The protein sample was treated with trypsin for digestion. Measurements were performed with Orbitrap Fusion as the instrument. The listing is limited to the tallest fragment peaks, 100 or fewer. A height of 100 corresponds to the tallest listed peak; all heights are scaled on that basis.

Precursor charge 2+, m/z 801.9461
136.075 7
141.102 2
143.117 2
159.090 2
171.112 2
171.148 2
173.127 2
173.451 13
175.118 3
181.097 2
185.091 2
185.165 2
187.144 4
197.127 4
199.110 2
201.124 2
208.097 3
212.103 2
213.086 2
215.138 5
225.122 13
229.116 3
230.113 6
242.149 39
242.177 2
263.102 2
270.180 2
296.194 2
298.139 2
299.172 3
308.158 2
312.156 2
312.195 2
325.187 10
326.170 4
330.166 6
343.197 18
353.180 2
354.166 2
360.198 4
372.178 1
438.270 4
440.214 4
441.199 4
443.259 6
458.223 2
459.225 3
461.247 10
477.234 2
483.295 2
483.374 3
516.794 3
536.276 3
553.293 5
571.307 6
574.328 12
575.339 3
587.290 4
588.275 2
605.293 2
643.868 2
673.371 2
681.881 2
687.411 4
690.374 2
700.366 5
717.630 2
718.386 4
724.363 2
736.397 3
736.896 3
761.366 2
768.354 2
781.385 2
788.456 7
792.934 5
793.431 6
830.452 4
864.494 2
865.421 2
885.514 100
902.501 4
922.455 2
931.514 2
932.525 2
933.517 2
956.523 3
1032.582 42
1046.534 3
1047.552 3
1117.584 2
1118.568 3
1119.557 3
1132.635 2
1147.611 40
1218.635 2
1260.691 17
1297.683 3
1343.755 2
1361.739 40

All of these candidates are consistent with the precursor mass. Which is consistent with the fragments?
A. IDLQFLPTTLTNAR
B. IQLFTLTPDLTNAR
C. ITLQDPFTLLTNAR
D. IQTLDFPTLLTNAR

D = IQTLDFPTLLTNAR. Matched fragment ions of the b and y series: 5 for A, 6 for B, 11 for C and 16 for D.

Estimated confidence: 99%
Fragment matches: y1 at 175.118; int. TL-CO at 187.144; int. TL-H2O at 197.127; int. LD-CO at 201.124; int. QT-H2O at 212.103; int. TL at 215.138; b2-NH3 at 225.122; int. LD at 229.116; int. QT at 230.113; b2 at 242.149; int. DF at 263.102; int. TLD-H2O at 312.156; b3-H2O at 325.187; b3-NH3 at 326.170; int. TLD at 330.166; b3 at 343.197; y3 at 360.198; b4-H2O at 438.270; y8 2+ at 443.259; int. QTLD at 458.223; y4 at 461.247; int. TLDF at 477.234; y9 2+ at 516.794; b5-H2O at 553.293; b5 at 571.307; y5 at 574.328; y6 at 687.411; b6-H2O at 700.366; y13-H2O 2+ at 736.397; y13-NH3 2+ at 736.896; y7 at 788.456; parent-H2O 2+ at 792.934; parent-NH3 2+ at 793.431; y8 at 885.514; y9 at 1032.582; y10 at 1147.611; y11 at 1260.691; y12 at 1361.739